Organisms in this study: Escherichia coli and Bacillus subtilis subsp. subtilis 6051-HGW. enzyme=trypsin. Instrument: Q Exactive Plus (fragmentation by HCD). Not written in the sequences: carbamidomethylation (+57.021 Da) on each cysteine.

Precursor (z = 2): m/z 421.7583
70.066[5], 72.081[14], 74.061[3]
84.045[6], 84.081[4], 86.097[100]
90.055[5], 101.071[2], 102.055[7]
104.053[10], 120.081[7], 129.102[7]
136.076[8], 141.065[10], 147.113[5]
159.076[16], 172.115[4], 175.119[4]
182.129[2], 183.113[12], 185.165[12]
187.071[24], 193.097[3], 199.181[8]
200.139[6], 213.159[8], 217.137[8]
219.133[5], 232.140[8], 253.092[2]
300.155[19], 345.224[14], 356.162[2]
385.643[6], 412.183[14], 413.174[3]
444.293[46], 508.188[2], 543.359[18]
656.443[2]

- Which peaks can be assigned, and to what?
  175.119  y1+ +R
232.140  y2+ +G
345.224  y3+ +L
444.293  y4+ +V
543.359  y5+ +V
656.443  y6+ +L
187.071  b2+ +GE
300.155  b3+ +L
159.076  a2+
185.165  LV-CO internal
213.159  LV internal
72.081  Imm-V
84.045  Imm-E-H2O
86.097  Imm-L/I
102.055  Imm-E

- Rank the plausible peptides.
  GELVVLGR (very strong, 99%)